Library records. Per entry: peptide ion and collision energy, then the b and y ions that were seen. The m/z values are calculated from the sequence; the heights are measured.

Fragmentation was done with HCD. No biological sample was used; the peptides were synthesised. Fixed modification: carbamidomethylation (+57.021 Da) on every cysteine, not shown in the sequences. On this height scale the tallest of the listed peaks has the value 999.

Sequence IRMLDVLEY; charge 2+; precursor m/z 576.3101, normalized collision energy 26
182.081(639) y1
270.192(15) b2
311.124(149) y2
315.176(7) b5 2+
364.710(67) b6 2+
401.233(7) b3
421.252(90) b7 2+
424.208(47) y3
485.773(112) b8 2+
514.317(40) b4
523.276(6) y4
629.344(172) b5
638.303(2) y5
728.412(721) b6
841.496(999) b7
970.539(827) b8
1038.529(2) y8

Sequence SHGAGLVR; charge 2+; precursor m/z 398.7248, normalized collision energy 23
175.119(59) y1
225.098(610) b2
282.120(50) b3
353.157(26) b4
355.209(265) y7 2+
444.293(63) y4
515.330(79) y5
523.262(29) b6
572.352(999) y6
622.331(22) b7

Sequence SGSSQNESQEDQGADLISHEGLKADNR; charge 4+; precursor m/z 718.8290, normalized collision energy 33
145.061(80) b2
175.119(102) y1
232.093(66) b3
289.162(530) y2
319.125(29) b4
404.189(30) y3
447.183(59) b5
475.226(126) y4
520.268(66) y9 2+
532.609(60) y15 3+
561.226(48) b6
563.784(345) y10 2+
603.321(81) y5
613.638(33) y17 3+
620.326(280) y11 2+
676.868(219) y12 2+
690.269(107) b7
734.381(366) y13 2+
769.900(147) y14 2+
773.426(206) y7
798.410(999) y15 2+
862.440(127) y16 2+
902.469(139) y8
905.360(39) b9
919.953(274) y17 2+
984.474(141) y18 2+
1039.528(101) y9
1126.560(212) y10
1239.644(48) y11

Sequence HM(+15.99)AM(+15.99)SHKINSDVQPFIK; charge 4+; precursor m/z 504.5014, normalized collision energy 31
147.113(119) y1
252.663(111) y4 2+
260.197(203) y2
285.102(65) b2
356.139(21) b3
364.136(8) b6 2+
407.265(113) y3
428.184(35) b7 2+
428.854(293) b11 3+
461.876(71) b12 3+
484.726(42) b8 2+
503.174(8) b4
504.318(999) y4
504.562(27) b13 3+
536.913(7) b14 3+
541.747(43) b9 2+
585.263(51) b10 2+
632.377(81) y5
642.777(581) b11 2+
692.311(216) b12 2+
727.265(29) b6
731.445(73) y6
756.340(48) b13 2+
846.472(24) y7
933.504(7) y8

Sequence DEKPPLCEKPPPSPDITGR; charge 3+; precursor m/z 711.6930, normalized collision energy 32
175.119(21) y1
245.077(24) b2
329.680(36) y6 2+
333.188(13) y3
373.172(21) b3
421.722(34) y8 2+
446.272(101) y4
470.248(262) y9 2+
518.775(371) y10 2+
561.299(7) y5
582.822(20) y11 2+
597.795(30) b10 2+
646.321(13) b11 2+
658.352(109) y6
680.361(26) b6
727.359(49) y13 2+
745.384(39) y7
783.901(20) y14 2+
832.427(146) y15 2+
840.392(31) b7
842.437(231) y8
844.403(19) b15 2+
880.954(999) y16 2+
939.489(264) y9
945.001(21) y17 2+
969.435(58) b8
1009.522(19) y18 2+
1036.542(460) y10
1097.530(75) b9
1164.637(22) y11
1293.680(9) y12

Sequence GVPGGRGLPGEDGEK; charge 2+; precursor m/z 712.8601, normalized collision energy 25
147.113(53) y1
157.097(24) b2
276.155(16) y2
333.177(179) y3
448.204(66) y4
634.815(999) y13 2+
639.807(21) b14 2+
694.399(116) b8
731.321(116) y7
901.426(18) y9
977.516(60) b11
1092.543(105) b12
1149.565(14) b13
1171.570(13) y12
1268.623(65) y13
1278.607(66) b14

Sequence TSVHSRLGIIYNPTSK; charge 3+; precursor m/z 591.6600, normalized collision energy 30
147.113(141) y1
189.087(220) b2
234.145(181) y2
334.677(51) b6 2+
335.193(18) y3
411.721(13) y7 2+
419.730(150) b8 2+
425.214(66) b4
432.245(218) y4
476.272(205) b9 2+
532.814(151) b10 2+
546.288(126) y5
614.346(138) b11 2+
631.367(67) y11 2+
671.367(306) b12 2+
674.883(519) y12 2+
709.352(250) y6
719.894(19) b13 2+
743.412(999) y13 2+
770.418(179) b14 2+
781.432(96) b7
792.946(371) y14 2+
813.934(197) b15 2+
822.436(172) y7
836.462(97) y15 2+
838.453(55) b8
951.537(93) b9
992.541(46) y9
1064.621(45) b10
1227.684(16) b11
1341.727(21) b12

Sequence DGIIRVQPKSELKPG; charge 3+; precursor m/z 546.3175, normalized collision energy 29
173.056(27) b2
173.092(999) y2
286.140(76) b3
301.187(35) y3
315.676(4) y6 2+
327.700(7) b6 2+
379.724(4) y7 2+
391.730(27) b7 2+
399.224(10) b4
414.271(26) y4
428.250(107) y8 2+
440.256(17) b8 2+
504.303(12) b9 2+
541.814(5) y10 2+
543.314(20) y5
547.819(40) b10 2+
555.325(208) b5
612.341(96) b11 2+
619.864(31) y11 2+
630.346(131) y6
654.393(55) b6
668.883(85) b12 2+
676.406(129) y12 2+
732.930(623) b13 2+
758.441(17) y7
761.459(7) y14 2+
782.452(346) b7
855.493(46) y8
879.505(8) b8
1007.600(31) b9
1094.632(9) b10
1223.674(22) b11
1336.758(24) b12

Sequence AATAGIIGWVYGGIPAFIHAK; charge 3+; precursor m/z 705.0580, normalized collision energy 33
143.081(79) b2
147.113(42) y1
244.129(65) b3
355.209(174) y3
372.188(46) b5
392.229(337) y7 2+
468.293(75) y4
485.272(86) b6
587.324(38) y11 2+
615.361(90) y5
686.398(94) y6
783.451(999) y7
841.457(49) b9
896.535(34) y8
953.557(134) y9
1010.578(264) y10
1173.641(358) y11
1272.710(103) y12